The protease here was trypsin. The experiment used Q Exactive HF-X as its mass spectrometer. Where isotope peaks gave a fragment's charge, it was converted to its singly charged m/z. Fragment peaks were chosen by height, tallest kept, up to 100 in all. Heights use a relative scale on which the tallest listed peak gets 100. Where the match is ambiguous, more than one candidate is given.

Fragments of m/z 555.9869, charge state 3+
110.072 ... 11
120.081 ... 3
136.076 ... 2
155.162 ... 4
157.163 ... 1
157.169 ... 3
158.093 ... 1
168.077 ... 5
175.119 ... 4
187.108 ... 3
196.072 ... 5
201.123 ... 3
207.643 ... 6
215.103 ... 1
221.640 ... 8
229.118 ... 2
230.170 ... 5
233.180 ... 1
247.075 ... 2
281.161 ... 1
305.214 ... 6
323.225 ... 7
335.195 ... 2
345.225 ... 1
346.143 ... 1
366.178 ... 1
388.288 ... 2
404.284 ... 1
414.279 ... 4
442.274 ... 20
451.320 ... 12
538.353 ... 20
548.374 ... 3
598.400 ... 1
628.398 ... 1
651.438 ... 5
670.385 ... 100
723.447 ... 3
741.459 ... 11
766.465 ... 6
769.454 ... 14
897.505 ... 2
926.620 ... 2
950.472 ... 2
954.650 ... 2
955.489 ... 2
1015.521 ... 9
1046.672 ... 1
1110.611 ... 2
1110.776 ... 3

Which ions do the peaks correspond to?
immonium H at 110.072 | int. DV-CO at 187.108 | int. LS at 201.123 | int. DV at 215.103 | b1^2+ at 221.640 | int. LD at 229.118 | int. MD at 247.075 | tag ion at 305.214 | int. DVM at 346.143 | a1 at 414.279 | b1 at 442.274 | y1 at 451.320 | y2 at 538.353 | y3 at 651.438 | b3 at 670.385 | a4 at 741.459 | y4 at 766.465 | b4 at 769.454 | y5 at 897.505 | b6 at 1015.521

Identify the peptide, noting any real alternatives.
[TMTpro]-HLDVMDLSK[TMTpro]
Posterior probability: 99%

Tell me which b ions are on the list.
b1, b3, b4 and b6.

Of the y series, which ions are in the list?
y1, y2, y3, y4 and y5.

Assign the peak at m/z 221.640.
mz=221.640; ion=b1^2+; description=the first residue (H), charge 2+

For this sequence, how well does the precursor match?
The calculated m/z comes out at 555.9878, for an error of -1.7 ppm.